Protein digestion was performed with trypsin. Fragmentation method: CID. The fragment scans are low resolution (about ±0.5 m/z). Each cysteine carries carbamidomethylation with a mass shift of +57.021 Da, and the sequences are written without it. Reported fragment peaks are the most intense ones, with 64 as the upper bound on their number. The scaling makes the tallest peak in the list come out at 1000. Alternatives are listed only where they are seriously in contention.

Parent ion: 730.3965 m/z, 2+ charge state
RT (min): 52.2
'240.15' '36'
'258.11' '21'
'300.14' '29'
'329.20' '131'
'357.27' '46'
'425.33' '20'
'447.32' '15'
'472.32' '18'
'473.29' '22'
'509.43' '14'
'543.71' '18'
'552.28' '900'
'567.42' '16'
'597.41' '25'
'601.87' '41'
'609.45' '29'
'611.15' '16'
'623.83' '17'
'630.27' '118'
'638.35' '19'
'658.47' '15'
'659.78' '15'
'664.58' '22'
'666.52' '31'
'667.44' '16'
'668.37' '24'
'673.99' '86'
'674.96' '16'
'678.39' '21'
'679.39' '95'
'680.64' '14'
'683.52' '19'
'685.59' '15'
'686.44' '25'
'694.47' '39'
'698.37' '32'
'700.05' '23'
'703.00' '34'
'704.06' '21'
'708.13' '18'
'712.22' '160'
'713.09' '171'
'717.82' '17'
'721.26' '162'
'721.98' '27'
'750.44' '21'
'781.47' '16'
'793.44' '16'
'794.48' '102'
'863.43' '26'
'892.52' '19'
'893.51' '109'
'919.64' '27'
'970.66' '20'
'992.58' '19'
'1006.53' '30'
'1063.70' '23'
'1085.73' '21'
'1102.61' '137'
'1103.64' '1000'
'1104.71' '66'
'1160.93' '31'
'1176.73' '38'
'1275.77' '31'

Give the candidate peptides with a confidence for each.
ISGVPIVDNK[+8.0142]EDR[+10.0083] (confidence 99%)

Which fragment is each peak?
b3-18 (240.15), b3 (258.11), y2 (300.14), a4 (329.20), b4 (357.27), y9(2+) (552.28), b6 (567.42), y10(2+) (601.87), y11(2+) (630.27), b7 (666.52), b7 isotope (667.44), y12(2+) (673.99), y5 (679.39), prec-18(2+) (721.26), b8 (781.47), y6 (794.48), y7 (893.51), y8 (1006.53), y9-18 (1085.73), y9 (1103.64), y9 isotope (1104.71), b12 (1275.77)